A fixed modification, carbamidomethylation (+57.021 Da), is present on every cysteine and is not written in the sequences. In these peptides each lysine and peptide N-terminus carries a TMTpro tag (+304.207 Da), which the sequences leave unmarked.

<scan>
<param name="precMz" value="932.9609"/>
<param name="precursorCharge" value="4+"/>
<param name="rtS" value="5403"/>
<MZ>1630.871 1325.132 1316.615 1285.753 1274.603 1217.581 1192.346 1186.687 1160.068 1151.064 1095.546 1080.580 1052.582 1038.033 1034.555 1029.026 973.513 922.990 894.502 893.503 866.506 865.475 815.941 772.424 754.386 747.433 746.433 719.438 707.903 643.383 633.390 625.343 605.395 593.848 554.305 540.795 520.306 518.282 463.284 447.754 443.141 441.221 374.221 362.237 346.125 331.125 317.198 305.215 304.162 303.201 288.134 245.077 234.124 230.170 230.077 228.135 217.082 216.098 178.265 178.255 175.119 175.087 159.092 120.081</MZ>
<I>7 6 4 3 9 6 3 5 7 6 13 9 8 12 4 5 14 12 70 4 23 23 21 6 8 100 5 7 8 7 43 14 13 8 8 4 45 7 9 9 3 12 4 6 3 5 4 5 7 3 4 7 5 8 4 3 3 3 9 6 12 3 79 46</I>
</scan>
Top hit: GTGINFWTNDEDETDVSEEVKEALHER
Confidence: confident, 99%
Also possible: nothing close
PTMs: only the fixed ones; Molecular formula: C148[13C]14H248N38[15N]4O58; Calculated monoisotopic mass: 3727.8099 Da; Protein: Protein phosphatase 1 regulatory subunit 12B (Ppp1r12b, Q8BG95); Protein's organism: Mus musculus; Measured neutral mass: 3727.814 Da; Residues the ladder does not order: none
Identified fragments: y_1 (175.119) | y_2 (304.162) | y_3 (441.221) | y_4 (554.305) | y_5 (625.343) | y_6 (754.386) | y_7 (1186.687) | y_7^2 (593.848) | y_8 (1285.753) | y_8^2 (643.383) | y_9^2 (707.903) | y_10^2 (772.424) | y_11 (1630.871) | y_11^2 (815.941) | y_12^2 (865.475) | y_13^2 (922.990) | y_14^2 (973.513) | y_15^2 (1038.033) | y_16^2 (1095.546) | y_17^2 (1160.068) | y_18^2 (1217.581) | y_19^2 (1274.603) | y_20^2 (1325.132) | b_1 (362.237) | b_2 (463.284) | b_3 (520.306) | b_4 (633.390) | b_5 (747.433) | b_6 (894.502) | b_7 (1080.580) | y_15-18^2 (1029.026) | y_17-18^2 (1151.064) | y_20-17^2 (1316.615) | a_4 (605.395) | a_5 (719.438) | a_6 (866.506) | a_7 (1052.582) | int. TN (216.098) | int. TD (217.082) | int. IN (228.135) | int. ND (230.077) | int. DE (245.077) | int. WT (288.134) | int. TND (331.125) | int. DET (346.125) | F immonium (120.081) | W immonium (159.092) | cleaved tag (305.215)

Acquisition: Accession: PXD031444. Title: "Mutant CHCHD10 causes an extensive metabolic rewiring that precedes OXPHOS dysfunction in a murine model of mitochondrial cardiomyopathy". The sample is from Mus musculus. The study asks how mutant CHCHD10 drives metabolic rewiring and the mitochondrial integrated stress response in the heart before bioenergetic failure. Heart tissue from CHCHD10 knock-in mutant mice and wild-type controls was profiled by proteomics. Recorded for this sample: material: heart. Cleaved with trypsin. How were the spectra acquired? On Orbitrap Fusion Lumos, using HCD.